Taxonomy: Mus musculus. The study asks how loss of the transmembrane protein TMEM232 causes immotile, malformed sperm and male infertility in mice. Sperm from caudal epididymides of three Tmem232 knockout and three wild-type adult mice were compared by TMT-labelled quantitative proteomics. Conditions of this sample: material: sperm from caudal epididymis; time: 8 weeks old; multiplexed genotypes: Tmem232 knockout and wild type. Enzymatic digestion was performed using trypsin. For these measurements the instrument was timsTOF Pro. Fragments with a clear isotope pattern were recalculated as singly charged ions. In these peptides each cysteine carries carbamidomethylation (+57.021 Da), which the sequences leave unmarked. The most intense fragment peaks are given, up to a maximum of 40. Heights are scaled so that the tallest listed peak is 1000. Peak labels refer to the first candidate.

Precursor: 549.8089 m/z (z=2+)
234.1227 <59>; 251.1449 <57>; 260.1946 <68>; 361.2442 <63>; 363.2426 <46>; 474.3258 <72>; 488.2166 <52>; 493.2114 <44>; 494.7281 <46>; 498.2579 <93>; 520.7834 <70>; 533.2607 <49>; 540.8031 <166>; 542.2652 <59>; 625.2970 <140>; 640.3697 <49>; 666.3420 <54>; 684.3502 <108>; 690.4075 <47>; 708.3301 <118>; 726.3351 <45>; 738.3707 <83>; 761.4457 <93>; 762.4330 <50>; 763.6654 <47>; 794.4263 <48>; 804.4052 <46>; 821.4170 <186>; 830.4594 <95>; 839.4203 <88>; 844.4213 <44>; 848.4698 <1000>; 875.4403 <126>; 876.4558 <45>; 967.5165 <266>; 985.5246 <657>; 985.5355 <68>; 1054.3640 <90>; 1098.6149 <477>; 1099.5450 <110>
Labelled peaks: 260.19: y2, 361.24: y3, 474.33: y4, 690.41: y6, 761.45: y7, 848.47: y8, 985.54: y9, 625.30: b6, 738.37: b7, 839.42: b8, 830.46: y8-H2O, 967.52: y9-H2O, 821.42: b8-H2O, 540.80: prec-H2O++, 1098.61: prec
Leading candidate: IHSATDLTLK (confidence 99%)
PTMs: none; Precursor mass error: -4.4 ppm; Matched intensity: 57%; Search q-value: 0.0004; Protein match: Heat shock 70 kDa protein 12B (Hspa12b, Q9CZJ2); Residues: 147-156; Neutral mass: 1097.603 Da; Residues the ladder does not order: T5-D6, L9-K10